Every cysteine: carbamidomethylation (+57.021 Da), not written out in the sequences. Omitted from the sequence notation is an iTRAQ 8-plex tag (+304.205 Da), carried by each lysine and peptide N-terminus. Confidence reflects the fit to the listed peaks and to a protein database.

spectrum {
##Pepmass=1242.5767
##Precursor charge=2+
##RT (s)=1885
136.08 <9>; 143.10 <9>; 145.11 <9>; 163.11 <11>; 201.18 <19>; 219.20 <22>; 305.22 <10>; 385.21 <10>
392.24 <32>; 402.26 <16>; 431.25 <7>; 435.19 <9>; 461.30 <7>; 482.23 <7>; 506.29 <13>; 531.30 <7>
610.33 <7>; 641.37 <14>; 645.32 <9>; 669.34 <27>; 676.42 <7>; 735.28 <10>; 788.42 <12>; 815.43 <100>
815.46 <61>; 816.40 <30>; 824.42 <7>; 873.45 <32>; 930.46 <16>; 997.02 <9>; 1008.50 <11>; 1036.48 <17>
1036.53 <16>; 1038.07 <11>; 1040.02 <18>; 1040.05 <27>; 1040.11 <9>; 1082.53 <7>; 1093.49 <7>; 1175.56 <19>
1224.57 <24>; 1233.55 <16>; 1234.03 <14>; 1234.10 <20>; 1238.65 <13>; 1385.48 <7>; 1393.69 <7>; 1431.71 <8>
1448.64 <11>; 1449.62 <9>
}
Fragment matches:
136.08: Imm-Y
385.21: y3-NH3
392.24: b1
402.26: y3
431.25: b2-H2O
506.29: b3
531.30: y4
645.32: y5
669.34: b4
788.42: a5
815.43: y7
816.40: b5
873.45: b6
930.46: y8
1008.50: a7
1036.53: b7
1093.49: b8
1175.56: y10
1233.55: precursor-H2O^2
1234.03: precursor-NH3^2
1448.64: y13
1449.62: y13+i
Sequences that fit:
1) SGGYFGYGSENMDGLNELNR [confident, 99%]
Error: +2.4 ppm
Intensity explained: 52%
Backbone bonds with an ion: 13 of 19
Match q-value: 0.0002
Observed mass: 2483.139 Da
Residues the ladder does not order: S9-E10, N11-M12, G14-L15, L18-R20

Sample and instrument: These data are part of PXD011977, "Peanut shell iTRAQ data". Organism of origin: Arachis hypogaea. Protein digestion was performed with trypsin. Which instrument? TripleTOF 5600.